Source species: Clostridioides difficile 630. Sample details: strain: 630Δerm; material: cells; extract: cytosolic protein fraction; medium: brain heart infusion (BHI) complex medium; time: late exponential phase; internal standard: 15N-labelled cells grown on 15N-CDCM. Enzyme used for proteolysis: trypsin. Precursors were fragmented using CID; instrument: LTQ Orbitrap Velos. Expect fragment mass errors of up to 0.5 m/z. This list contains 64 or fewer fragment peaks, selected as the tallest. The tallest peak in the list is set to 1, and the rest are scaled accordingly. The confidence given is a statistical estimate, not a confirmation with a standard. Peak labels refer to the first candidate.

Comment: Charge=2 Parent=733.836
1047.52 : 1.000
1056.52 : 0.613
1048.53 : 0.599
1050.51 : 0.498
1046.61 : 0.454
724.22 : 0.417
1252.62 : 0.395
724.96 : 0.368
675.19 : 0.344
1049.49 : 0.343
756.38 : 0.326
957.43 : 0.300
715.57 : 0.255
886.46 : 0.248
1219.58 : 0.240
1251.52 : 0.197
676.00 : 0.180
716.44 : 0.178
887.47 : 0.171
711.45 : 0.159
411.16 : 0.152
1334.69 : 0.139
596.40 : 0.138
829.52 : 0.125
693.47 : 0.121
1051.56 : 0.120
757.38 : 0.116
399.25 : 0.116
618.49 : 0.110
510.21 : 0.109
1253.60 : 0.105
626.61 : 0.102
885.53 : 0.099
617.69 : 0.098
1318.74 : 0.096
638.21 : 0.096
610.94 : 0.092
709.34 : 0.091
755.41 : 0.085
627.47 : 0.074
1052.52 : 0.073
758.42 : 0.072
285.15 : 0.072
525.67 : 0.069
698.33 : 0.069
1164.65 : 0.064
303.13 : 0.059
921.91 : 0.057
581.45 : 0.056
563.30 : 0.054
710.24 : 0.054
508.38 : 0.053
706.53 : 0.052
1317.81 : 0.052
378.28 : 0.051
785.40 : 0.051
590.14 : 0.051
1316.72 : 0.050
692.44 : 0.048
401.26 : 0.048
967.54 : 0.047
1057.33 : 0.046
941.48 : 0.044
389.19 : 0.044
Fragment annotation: 411.16 (y3 +YDN), 510.21 (y4 +V), 638.21 (y5 +Q), 709.34 (y6 +A), 967.54 (y8 +EE), 829.52 (b8), 957.43 (b9 +Q), 1056.52 (b10 +V), 1219.58 (b11 +Y), 1334.69 (b12 +D), 1316.72 (b12-H2O), 724.96 (precursor-H2O++), 710.24 (y6 13C), 1057.33 (b10 13C), 1317.81 (b12-H2O 13C)
Match: VLTGEEEAQVYDN, near certain, 99%
Elemental formula: C62H95N15O26; Intensity explained: 23%; Protein: Probable butyrate kinase (buk, Q18CK3); Residues the ladder does not order: V1-E5